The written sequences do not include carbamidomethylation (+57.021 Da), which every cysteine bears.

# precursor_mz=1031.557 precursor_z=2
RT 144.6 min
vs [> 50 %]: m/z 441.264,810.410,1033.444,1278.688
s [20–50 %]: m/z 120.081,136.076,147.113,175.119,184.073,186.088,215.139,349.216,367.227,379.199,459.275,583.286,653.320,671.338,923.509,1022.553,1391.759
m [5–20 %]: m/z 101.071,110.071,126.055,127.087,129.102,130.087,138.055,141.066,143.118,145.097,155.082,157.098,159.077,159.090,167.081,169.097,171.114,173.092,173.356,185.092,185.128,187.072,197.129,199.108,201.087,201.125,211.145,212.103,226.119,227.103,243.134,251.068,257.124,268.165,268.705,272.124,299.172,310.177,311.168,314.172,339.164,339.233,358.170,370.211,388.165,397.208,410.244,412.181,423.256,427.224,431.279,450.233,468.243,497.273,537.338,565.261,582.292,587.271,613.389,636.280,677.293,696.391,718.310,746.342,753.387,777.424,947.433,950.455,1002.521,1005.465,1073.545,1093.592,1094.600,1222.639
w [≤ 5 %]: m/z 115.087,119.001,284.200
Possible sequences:
  EIATANAIGQAVLGGLCLYK, probability 99%
Mods: only the fixed ones
Calculated mass: 2061.0929 Da
Cleavages seen: 13 of 19
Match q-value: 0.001
Protein: Uncharacterized protein (D9Q98_000047, A0A9D4TY31)
Order not shown by the fragments: E1-I2, T4-A7, G9-Q10, G15-L16
Fragment annotation: y1 (147.113); y2 (310.177); y3 (423.256); y4 (583.286); y6 (753.387); y7 (810.410); y8 (923.509); y9 (1022.553); y10 (1093.592); y12 (1278.688); y13 (1391.759); y13++ (696.391); b2 (243.134); b3 (314.172); b7 (671.338); y1-H2O (129.102); y1-NH3 (130.087); b4-H2O (397.208); b5-H2O (468.243); b6-H2O (582.292); b7-H2O (653.320); a2 (215.139); internal-ANA (257.124); internal-NAI (299.172); internal-ATAN (358.170); internal-ANAI (370.211); internal-GGLC (388.165); immonium Q (101.071); immonium Y (136.076); y10 M+1 (1094.600)

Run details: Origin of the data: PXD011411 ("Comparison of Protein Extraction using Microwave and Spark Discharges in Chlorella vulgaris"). Organism: Chlorella vulgaris. The sample: material: whole cells; treatment: spark discharge; extract: pellet; time: directly processed. Peptides were generated by digestion with trypsin. Instrument: Q Exactive (fragmentation by HCD).